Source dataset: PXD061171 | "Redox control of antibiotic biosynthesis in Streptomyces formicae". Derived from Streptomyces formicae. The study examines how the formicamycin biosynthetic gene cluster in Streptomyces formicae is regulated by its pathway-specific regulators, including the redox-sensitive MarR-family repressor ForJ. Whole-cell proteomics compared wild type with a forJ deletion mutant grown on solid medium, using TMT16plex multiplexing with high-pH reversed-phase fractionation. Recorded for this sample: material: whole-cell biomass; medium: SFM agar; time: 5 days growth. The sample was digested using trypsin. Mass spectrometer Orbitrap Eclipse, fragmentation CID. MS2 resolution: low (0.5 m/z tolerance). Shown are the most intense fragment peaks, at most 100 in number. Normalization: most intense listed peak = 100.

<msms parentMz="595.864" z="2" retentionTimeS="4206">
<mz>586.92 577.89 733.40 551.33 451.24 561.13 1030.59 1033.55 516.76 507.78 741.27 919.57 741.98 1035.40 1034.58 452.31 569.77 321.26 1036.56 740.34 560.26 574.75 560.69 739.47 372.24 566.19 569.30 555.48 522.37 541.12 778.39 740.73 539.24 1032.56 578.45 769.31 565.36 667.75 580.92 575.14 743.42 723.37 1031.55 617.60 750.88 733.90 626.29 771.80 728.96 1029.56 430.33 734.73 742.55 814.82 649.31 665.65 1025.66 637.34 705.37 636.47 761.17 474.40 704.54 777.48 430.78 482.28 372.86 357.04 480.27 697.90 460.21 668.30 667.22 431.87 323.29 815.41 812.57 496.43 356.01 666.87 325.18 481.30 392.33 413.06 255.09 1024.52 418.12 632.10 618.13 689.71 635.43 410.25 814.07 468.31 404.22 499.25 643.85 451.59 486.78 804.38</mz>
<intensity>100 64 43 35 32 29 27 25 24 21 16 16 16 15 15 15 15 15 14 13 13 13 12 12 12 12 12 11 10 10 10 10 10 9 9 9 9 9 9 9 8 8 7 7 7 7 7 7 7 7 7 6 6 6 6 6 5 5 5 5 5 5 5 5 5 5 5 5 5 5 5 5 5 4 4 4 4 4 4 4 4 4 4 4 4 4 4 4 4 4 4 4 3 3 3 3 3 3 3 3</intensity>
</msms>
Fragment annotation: 468.31: y4, 555.48: y5 +S, 626.29: y6 +A, 739.47: y7 +L, 565.36: b2 +(+304.21)-FL, 636.47: b3 +A, 723.37: b4 +S, 919.57: b6 +PV, 451.24: y4-NH3, 705.37: b4-H2O, 586.92: parent-H2O++
Match: (+304.21)-FLASPVPR (98%)
Modifications: a TMTpro tag on the N-terminus
Theoretical neutral mass: 1189.7144 Da
Intensity explained: 20%
Backbone bonds with an ion: 5 of 7
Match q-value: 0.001
Protein: Sec-independent protein translocase protein TatC (tatC, A0A291Q4B8)
Position in protein: 53-60
Taxon: Streptomyces formicae
Measured neutral mass: 1189.713 Da